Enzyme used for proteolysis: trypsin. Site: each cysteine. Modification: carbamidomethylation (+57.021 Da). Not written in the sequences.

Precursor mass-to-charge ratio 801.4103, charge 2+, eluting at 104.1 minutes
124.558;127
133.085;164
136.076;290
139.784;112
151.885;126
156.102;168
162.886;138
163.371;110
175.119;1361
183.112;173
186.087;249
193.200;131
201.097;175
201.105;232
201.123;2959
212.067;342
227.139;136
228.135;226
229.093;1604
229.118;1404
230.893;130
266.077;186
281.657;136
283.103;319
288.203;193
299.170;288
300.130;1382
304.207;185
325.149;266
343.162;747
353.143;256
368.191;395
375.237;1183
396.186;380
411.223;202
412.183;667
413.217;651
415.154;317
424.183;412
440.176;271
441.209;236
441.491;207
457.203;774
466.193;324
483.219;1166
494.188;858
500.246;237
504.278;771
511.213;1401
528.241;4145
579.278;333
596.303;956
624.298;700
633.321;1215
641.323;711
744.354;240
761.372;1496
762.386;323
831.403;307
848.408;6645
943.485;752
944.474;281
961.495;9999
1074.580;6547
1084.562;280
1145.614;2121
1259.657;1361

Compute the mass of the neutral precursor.
It is 1600.806 Da, since (m/z − 1.00728) × 2 gives that value.

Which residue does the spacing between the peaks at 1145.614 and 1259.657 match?
Spacing 114.043 -> asparagine (N), residue mass 114.043.

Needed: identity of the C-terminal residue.
R, arginine.

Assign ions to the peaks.
175.119 = y1, 288.203 = y2, 375.237 = y3, 504.278 = y4, 633.321 = y5, 761.372 = y6, 848.408 = y7, 961.495 = y8, 1074.580 = y9, 1145.614 = y10, 1259.657 = y11, 229.118 = b2, 343.162 = b3, 457.203 = b4, 528.241 = b5, 641.323 = b6, 744.354 = y6-NH3, 943.485 = y8-H2O, 944.474 = y8-NH3, 325.149 = b3-H2O, 440.176 = b4-NH3, 511.213 = b5-NH3, 624.298 = b6-NH3, 201.123 = a2, 500.246 = a5, 186.087 = int NA, 201.097 = int NN-CO, 228.135 = int LN, 229.093 = int NN, 299.170 = int NAI, 300.130 = int NNA, 413.217 = int LNNA

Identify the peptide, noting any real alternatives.
DLNNAILSQEESLR (confident)

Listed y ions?
y1, y2, y3, y4, y5, y6, y7, y8, y9, y10 and y11.

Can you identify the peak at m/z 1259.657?
Identity of m/z 1259.657: y11 - the last 11 residues (NAILSQEESLR), charge 1+.

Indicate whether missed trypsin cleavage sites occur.
Zero missed sites.